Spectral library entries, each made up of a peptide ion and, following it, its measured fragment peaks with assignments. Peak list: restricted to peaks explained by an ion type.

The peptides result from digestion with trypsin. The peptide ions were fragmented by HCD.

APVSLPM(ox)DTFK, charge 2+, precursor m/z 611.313
[86.097, 1000] (immonium L/I)
[88.040, 40] (immonium D)
[120.081, 368] (immonium F)
[129.102, 365] (y1-H2O)
[130.086, 144] (y1-NH3)
[141.102, 362] (a2)
[147.113, 186] (y1)
[169.097, 404] (b2)
[169.134, 328] (PV-CO internal)
[173.128, 109] (SL-CO internal)
[183.113, 62] (SL-H2O internal)
[183.149, 129] (LP-CO internal)
[187.108, 51] (VS internal)
[197.128, 140] (PV internal)
[201.123, 114] (SL internal)
[211.144, 119] (LP internal)
[250.155, 40] (b3-H2O)
[266.150, 75] (PVS-H2O internal)
[268.166, 39] (b3)
[284.160, 78] (PVS internal)
[294.180, 50] (y2)
[337.186, 66] (b4-H2O)
[355.195, 36] (b4)
[360.122, 63] (PM(ox)D internal)
[395.229, 49] (y3)
[461.168, 43] (PM(ox)DT internal)
[510.255, 52] (y4)
[690.345, 249] (y6-CH4SO)
[754.343, 148] (y6)
[890.460, 72] (y8-CH4SO)
[954.454, 56] (y8)
[989.525, 35] (y9-CH4SO)
P(correct): 95%
Lower-ranked matches: APVSLP(ox)MDTFK (5%)